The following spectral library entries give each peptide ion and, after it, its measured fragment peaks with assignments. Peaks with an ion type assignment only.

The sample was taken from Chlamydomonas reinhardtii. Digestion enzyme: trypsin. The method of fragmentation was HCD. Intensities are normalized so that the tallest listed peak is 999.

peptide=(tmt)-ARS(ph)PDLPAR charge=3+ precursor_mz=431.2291
175.118 = 999 y1
456.291 = 921 y4
230.169 = 724 tag ion
263.667 = 708 b3-98^2
229.157 = 701 b2^2
343.207 = 519 y3
369.706 = 379 b5-98^2
112.087 = 359 imm(R-17)
312.655 = 349 b3^2
326.180 = 317 y3-17
418.695 = 254 b5^2
158.092 = 229 y1-17
668.371 = 205 y6
213.086 = 172 internal PD
301.206 = 153 b1
398.567 = 118 precursor-98^3
426.248 = 97 b6-98^2
440.280 = 94 b2-17
571.317 = 85 y5
273.212 = 74 a1
141.101 = 73 internal PA-28
169.096 = 72 internal PA
229.128 = 70 y2-17
246.155 = 70 y2
Certainty: near certain, 99%

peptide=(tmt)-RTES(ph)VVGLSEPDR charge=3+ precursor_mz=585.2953
343.193 = 999 b4-98^2
175.118 = 790 y1
773.375 = 512 y7
387.196 = 496 y3
308.683 = 344 b3^2
370.170 = 331 y3-17
603.270 = 326 y5
392.727 = 227 b5-98^2
470.771 = 219 b7-98^2
552.632 = 201 precursor-98^3
872.442 = 184 y8
230.167 = 131 tag ion
940.537 = 121 b7-98
213.086 = 119 internal PD
527.314 = 112 b8-98^2
685.379 = 108 b4-98
784.448 = 98 b5-98
442.261 = 92 b6-98^2
716.353 = 91 y6
158.092 = 91 y1-17
570.830 = 88 b9-98^2
273.118 = 82 y2-17
599.331 = 79 b3-17
112.087 = 74 imm(R-17)
971.510 = 73 y9
635.349 = 69 b10-98^2
1040.532 = 65 y10-98
470.290 = 61 b2-17
244.162 = 59 b2^2
193.638 = 52 b1^2
616.358 = 52 b3
217.081 = 50 internal SE
Certainty: near certain, 99%

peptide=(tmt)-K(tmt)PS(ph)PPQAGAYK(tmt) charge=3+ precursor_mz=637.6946
230.169 = 999 tag ion
377.253 = 666 b3-98^2
376.273 = 365 y1
667.393 = 287 y4
738.434 = 254 y5
294.216 = 253 b1^2
605.034 = 208 precursor-98^3
539.337 = 207 y2
587.424 = 198 b1
963.541 = 196 y7
136.075 = 120 imm(Y)
1060.595 = 114 y8
753.500 = 114 b3-98
538.333 = 110 b6-98^2
425.778 = 68 b4-98^2
559.430 = 57 a1
849.466 = 51 y6-17
530.799 = 48 y8^2
866.488 = 46 y6
Certainty: near certain, 99%